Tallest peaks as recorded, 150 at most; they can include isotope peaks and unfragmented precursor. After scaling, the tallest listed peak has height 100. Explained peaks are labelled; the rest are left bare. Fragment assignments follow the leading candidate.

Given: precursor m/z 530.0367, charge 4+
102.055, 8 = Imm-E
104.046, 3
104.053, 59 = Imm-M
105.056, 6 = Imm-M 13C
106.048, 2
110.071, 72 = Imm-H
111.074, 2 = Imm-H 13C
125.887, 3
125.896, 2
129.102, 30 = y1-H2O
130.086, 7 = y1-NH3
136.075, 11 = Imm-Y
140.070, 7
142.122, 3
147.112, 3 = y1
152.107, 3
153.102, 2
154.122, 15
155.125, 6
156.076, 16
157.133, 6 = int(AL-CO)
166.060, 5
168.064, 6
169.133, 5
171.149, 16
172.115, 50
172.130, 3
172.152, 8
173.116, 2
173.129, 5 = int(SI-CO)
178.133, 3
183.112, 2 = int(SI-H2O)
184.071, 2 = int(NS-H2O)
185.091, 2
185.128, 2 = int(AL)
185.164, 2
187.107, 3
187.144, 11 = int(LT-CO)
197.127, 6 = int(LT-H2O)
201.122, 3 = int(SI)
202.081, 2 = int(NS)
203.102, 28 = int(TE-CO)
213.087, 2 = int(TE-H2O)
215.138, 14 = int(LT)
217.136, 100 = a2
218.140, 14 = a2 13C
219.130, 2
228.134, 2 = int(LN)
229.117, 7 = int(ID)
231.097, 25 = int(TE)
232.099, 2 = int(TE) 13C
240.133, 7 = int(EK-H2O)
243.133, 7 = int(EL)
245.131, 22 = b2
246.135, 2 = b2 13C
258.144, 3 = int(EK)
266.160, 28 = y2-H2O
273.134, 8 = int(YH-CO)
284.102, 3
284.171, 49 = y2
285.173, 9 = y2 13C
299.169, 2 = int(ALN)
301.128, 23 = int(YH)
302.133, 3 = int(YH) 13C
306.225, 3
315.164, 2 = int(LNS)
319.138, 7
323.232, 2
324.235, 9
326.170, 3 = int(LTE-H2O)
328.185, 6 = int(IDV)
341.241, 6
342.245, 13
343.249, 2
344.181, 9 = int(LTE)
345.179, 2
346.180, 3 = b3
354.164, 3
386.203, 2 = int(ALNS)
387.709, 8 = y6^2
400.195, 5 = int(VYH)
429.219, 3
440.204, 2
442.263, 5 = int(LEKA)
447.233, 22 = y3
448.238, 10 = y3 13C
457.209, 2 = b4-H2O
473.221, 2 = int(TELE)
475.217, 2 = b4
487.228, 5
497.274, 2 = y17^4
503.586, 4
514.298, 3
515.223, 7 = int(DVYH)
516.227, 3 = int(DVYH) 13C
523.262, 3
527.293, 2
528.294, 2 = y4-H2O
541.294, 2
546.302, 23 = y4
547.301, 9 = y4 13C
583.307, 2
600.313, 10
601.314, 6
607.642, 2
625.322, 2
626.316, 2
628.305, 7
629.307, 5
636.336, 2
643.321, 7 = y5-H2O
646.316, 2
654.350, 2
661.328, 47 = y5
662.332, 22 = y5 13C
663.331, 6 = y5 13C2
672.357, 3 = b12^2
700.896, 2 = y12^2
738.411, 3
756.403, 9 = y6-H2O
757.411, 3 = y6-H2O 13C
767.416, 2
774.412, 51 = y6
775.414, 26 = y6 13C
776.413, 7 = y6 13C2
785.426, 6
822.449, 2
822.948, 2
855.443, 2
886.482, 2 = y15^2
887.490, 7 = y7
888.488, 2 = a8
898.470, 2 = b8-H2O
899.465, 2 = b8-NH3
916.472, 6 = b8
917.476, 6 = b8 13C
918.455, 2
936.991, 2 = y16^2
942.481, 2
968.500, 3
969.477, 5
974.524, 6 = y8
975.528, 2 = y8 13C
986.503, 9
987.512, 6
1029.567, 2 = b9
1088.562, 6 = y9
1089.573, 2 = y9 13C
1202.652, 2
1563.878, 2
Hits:
1) MLTELEKALNSIIDVYHK [very high, 99%]
Molecular formula: C95H157N23O29S
Theoretical neutral mass: 2116.1238 Da
Precursor error: -2.9 ppm
Cleavages seen: 15 of 17
From protein: Protein S100-A8 (S100A8, P05109)
Order not fixed by the main ion series: L5-E6, K7-A8

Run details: The study covers Mycobacterium tuberculosis and Homo sapiens. Sample details: extract: FASP tryptic digest. Protein digestion was performed with trypsin. Acquisition: HCD on Q Exactive.